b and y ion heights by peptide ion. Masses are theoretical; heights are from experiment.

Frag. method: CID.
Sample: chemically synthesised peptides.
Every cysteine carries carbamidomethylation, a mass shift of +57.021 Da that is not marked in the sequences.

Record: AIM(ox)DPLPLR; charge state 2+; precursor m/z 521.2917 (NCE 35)
175.119	30	y(1)
185.128	70	b(2)
288.203	10	y(2)
298.200	10	y(5)++
332.164	210	b(3)
355.713	110	y(6)++
385.256	410	y(3)
429.231	999	y(7)++
447.191	300	b(4)
485.773	60	y(8)++
498.340	80	y(4)
544.244	20	b(5)
595.393	579	y(5)
657.328	240	b(6)
710.420	519	y(6)
754.380	40	b(7)
857.455	360	y(7)
867.464	40	b(8)

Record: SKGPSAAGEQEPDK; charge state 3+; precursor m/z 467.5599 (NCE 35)
147.113	30	y(1)
185.608	20	b(4)++
216.134	150	b(2)
244.621	20	y(4)++
262.140	30	y(2)
264.642	50	b(6)++
273.156	30	b(3)
300.161	699	b(7)++
308.650	120	y(5)++
328.672	240	b(8)++
359.193	549	y(3)
370.208	60	b(4)
373.172	120	y(6)++
393.193	699	b(9)++
401.682	999	y(7)++
437.201	719	y(8)++
457.241	529	b(5)
488.235	410	y(4)
516.236	30	y(10)++
521.744	509	b(11)++
528.278	430	b(6)
564.762	40	y(11)++
570.270	100	b(12)++
593.273	320	y(12)++
599.315	679	b(7)
616.294	779	y(5)
627.784	300	b(13)++
656.336	110	b(8)
657.320	80	y(13)++
745.336	280	y(6)
785.379	180	b(9)
802.358	809	y(7)
873.395	40	y(8)

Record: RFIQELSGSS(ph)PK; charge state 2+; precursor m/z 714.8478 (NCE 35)
244.166	300	y(2)
304.177	60	b(2)
394.227	30	b(6)++
411.164	30	y(3)
417.261	80	b(3)
437.743	40	b(7)++
442.692	60	y(8)++
466.253	30	b(8)++
498.196	50	y(4)
545.319	170	b(4)
555.217	170	y(5)
563.263	30	y(10)++
593.269	80	b(10)++
636.797	20	y(11)++
641.795	120	b(11)++
642.249	350	y(6)
674.362	999	b(5)
755.333	130	y(7)
787.446	430	b(6)
874.478	240	b(7)
884.376	10	y(8)
931.500	250	b(8)
1012.435	10	y(9)
1018.532	80	b(9)
1125.519	50	y(10)
1185.530	40	b(10)
1272.587	20	y(11)
1282.583	20	b(11)

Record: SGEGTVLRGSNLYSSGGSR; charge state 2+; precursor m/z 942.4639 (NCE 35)
376.194	20	y(4)
463.226	30	y(5)
514.244	30	y(10)++
550.258	60	y(6)
620.805	10	y(12)++
667.839	10	b(13)++
677.347	20	y(13)++
713.321	90	y(7)
726.881	20	y(14)++
754.871	10	b(15)++
777.405	20	y(15)++
783.381	20	b(16)++
800.426	110	b(8)
805.916	999	y(16)++
826.405	80	y(8)
855.408	20	b(18)++
857.448	40	b(9)
870.437	50	y(17)++
898.948	40	y(18)++
1027.480	70	y(10)
1058.522	60	b(11)
1084.502	390	y(11)
1171.607	80	b(12)
1240.603	10	y(12)
1334.670	100	b(13)
1421.702	50	b(14)
1508.734	30	b(15)
1622.777	20	b(17)
1709.809	40	b(18)

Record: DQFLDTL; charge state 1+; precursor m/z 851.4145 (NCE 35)
244.093	30	b(2)
391.161	240	b(3)
461.261	30	y(4)
504.245	250	b(4)
608.329	180	y(5)
619.272	330	b(5)
720.320	999	b(6)
736.388	10	y(6)

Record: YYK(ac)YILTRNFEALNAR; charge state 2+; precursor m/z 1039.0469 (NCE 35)
327.134	70	b(2)
360.199	60	y(3)
473.283	100	y(4)
497.239	889	b(3)
544.320	949	y(5)
545.791	120	y(9)++
572.313	40	b(8)++
596.315	70	y(10)++
652.857	30	y(11)++
660.303	190	b(4)
673.363	60	y(6)
702.869	30	b(10)++
709.399	90	y(12)++
767.390	50	b(11)++
773.387	130	b(5)
790.931	150	y(13)++
802.909	70	b(12)++
820.431	310	y(7)
859.451	30	b(13)++
875.984	120	y(14)++
886.471	60	b(6)
916.473	70	b(14)++
934.474	330	y(8)
951.991	100	b(15)++
957.515	70	y(15)++
987.519	90	b(7)
1090.575	70	y(9)
1143.620	190	b(8)
1191.623	30	y(10)
1257.663	220	b(9)
1304.707	80	y(11)
1404.731	170	b(10)
1533.774	999	b(11)
1580.854	20	y(13)
1604.811	130	b(12)
1717.895	160	b(13)
1750.960	20	y(14)
1831.938	60	b(14)
1902.975	130	b(15)

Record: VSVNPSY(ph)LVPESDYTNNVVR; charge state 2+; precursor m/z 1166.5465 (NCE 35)
601.342	10	y(5)
702.389	10	y(6)
827.333	20	b(7)
865.453	30	y(7)
940.418	100	b(8)
966.941	100	y(16)++
980.480	20	y(8)
1023.962	40	y(17)++
1039.486	270	b(9)
1067.512	40	y(9)
1136.539	30	b(10)
1196.554	20	y(10)
1265.581	10	b(11)
1293.607	999	y(11)
1392.675	90	y(12)
1505.759	40	y(13)
1932.874	10	y(16)